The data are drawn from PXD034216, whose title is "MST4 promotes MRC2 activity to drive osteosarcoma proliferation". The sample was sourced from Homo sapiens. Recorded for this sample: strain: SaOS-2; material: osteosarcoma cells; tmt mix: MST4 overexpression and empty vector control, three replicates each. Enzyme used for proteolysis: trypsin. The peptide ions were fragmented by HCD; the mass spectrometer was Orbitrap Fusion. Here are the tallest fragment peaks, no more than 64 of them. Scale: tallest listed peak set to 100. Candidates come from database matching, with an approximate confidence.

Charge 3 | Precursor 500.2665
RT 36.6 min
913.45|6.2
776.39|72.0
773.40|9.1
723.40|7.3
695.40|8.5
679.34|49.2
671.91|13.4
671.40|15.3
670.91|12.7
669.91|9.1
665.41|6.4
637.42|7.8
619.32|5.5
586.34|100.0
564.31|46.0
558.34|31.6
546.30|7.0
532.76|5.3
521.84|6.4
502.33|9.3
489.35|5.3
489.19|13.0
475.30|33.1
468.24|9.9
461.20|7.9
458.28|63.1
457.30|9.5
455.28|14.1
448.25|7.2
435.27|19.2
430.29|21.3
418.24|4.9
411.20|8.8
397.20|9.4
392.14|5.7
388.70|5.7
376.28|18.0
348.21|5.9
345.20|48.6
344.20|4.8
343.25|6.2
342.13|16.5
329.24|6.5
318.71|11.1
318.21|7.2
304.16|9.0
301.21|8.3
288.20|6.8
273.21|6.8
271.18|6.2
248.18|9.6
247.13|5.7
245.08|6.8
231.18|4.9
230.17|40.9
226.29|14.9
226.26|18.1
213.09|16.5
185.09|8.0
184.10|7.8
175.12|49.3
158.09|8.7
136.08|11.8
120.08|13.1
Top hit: (+229.16)-DLQHPN(+0.98)EFIR
Chance of being right: 0.99
Molecular formula: C64[13C]4H104N17[15N]O20; Monoisotopic mass: 1497.7779 Da; Precursor mass error: -0.1 ppm; Matched intensity: 67%; Bond coverage: 9 of 9; Source protein: Coatomer subunit beta (COPB1, P53618); Position in protein: 108-117; Taxon: Homo sapiens; Measured neutral mass: 1497.778 Da; Order taken from the database: none
Interpreted peaks:
120.08 → F immonium
158.09 → y1-NH3
175.12 → y1
185.09 → int. PN(+0.98)-CO
213.09 → int. PN(+0.98)
230.17 → cleaved tag
245.08 → int. N(+0.98)E
271.18 → y2-NH3
288.20 → y2
342.13 → int. PN(+0.98)E
345.20 → b1
388.70 → y6²⁺
392.14 → int. N(+0.98)EF
418.24 → y3-NH3
430.29 → a2
435.27 → y3
458.28 → b2
468.24 → b6²⁺
489.19 → int. PN(+0.98)EF
532.76 → b7²⁺
546.30 → y4-H2O
558.34 → a3
564.31 → y4
586.34 → b3
679.34 → y5
695.40 → a4
723.40 → b4
776.39 → y6
913.45 → y7